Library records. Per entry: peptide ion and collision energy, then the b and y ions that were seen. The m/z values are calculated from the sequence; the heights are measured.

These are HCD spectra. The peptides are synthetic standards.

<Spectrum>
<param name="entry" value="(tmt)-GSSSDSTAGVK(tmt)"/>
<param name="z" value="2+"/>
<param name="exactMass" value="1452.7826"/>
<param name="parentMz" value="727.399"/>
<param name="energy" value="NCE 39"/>
<m_z>287.192 374.224 376.276 461.256 475.344 532.366 548.288 603.403 663.315 704.450 750.347 791.482 851.394 906.509 922.432 979.453 993.541 1078.521</m_z>
<i>0.130 0.130 0.590 0.120 0.080 0.300 0.110 0.160 1.000 0.100 0.100 0.700 0.140 0.090 0.100 0.200 0.070 0.140</i>
<label>"b1" "b2" "y1" "b3" "y2" "y3" "b4" "y4" "b5" "y5" "b6" "y6" "b7" "y7" "b8" "b9" "y8" "b10"</label>
</Spectrum>

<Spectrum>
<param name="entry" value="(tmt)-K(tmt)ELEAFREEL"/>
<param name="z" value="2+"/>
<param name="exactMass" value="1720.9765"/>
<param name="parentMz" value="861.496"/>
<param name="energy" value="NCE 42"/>
<m_z>132.102 515.321 546.288 587.428 588.855 666.906 693.357 716.471 731.427 764.394 795.948 829.555 893.436 958.597 1006.520 1029.635 1135.563 1176.703</m_z>
<i>0.162 1.000 0.216 0.540 0.446 0.338 0.162 0.621 0.189 0.919 0.230 0.230 0.324 0.581 0.378 0.297 0.203 0.176</i>
<label>"y1" "b5^2+" "y4" "b1" "b6^2+" "b7^2+" "y5" "b2" "b8^2+" "y6" "b9^2+" "b3" "y7" "b4" "y8" "b5" "y9" "b6"</label>
</Spectrum>

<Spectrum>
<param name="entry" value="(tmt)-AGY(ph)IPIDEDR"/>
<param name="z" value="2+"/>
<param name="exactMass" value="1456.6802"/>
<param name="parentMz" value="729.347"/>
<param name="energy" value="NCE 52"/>
<m_z>175.119 290.146 301.207 358.229 419.188 534.215 601.258 714.343 744.352</m_z>
<i>1.000 0.310 0.290 0.620 0.260 0.060 0.490 0.080 0.070</i>
<label>"y1" "y2" "b1" "b2" "y3" "y4" "b3" "b4" "y6"</label>
</Spectrum>

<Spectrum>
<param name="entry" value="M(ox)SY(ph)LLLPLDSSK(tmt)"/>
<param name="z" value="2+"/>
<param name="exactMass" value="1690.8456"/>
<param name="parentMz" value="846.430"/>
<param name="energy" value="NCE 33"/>
<m_z>235.075 376.276 463.308 478.104 550.340 551.339 591.188 665.367 704.273 778.451 817.357 875.504 988.588 1101.672 1214.756</m_z>
<i>0.060 0.220 0.040 0.160 0.120 0.030 0.260 0.060 0.180 0.040 0.040 1.000 0.170 0.070 0.020</i>
<label>"b2" "y1" "y2" "b3" "y3" "y8^2+" "b4" "y4" "b5" "y5" "b6" "y6" "y7" "y8" "y9"</label>
</Spectrum>